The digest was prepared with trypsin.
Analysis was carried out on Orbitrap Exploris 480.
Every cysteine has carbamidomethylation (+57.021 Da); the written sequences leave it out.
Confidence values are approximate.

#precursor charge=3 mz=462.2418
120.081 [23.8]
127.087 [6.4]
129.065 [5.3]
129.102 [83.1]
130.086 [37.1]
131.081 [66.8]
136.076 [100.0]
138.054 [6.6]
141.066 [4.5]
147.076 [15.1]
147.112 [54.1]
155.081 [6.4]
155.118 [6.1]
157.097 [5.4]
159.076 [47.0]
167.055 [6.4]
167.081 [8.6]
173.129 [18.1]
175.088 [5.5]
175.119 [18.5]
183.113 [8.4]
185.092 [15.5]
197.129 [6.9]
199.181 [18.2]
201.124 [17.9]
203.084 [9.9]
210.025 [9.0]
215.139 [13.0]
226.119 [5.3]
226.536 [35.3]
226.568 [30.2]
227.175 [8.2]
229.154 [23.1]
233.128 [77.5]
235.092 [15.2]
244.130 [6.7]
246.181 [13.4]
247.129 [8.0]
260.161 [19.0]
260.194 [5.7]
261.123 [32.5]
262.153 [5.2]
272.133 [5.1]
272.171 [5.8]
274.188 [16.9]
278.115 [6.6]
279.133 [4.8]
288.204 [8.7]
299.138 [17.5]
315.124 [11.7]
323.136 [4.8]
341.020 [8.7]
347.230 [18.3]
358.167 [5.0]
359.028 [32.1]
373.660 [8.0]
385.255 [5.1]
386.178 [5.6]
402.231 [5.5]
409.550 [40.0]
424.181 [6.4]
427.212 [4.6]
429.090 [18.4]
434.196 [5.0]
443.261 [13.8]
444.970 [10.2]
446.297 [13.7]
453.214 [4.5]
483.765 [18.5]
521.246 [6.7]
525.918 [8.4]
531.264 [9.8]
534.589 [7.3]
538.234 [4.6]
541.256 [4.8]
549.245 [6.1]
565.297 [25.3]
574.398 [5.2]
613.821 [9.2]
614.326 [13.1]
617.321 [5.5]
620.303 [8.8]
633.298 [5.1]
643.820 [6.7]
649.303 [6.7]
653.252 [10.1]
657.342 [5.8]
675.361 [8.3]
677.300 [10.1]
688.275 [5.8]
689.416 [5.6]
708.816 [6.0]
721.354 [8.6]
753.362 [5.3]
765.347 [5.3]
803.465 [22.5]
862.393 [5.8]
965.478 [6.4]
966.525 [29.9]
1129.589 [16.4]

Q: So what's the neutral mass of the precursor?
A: Taking the proton mass 1.00728 off the m/z and then multiplying by 3 gives 1383.704 Da.

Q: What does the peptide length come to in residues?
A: 12 amino acid residues.

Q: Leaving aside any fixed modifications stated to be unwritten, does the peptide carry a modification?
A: No, nothing to report.

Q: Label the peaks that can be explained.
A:
mz,ion
147.112,y(1)
246.181,y(2)
347.230,y(3)
446.297,y(4)
689.416,y(6)
803.465,y(7)
402.231,y(7) 2+
966.525,y(8)
483.765,y(8) 2+
1129.589,y(9)
565.297,y(9) 2+
613.821,y(10) 2+
409.550,y(10) 3+
657.342,y(11) 2+
159.076,b(2)
129.102,y(1)-H2O
130.086,y(1)-NH3
229.154,y(2)-NH3
215.139,y(4)-NH3 2+
141.066,b(2)-H2O
131.081,a(2)
653.252,PYYND internal
136.076,imm(Y)
614.326,y(10) 2+ isotope

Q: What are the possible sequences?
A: ASPYYNDKVTVK
Conf.: very high, 99%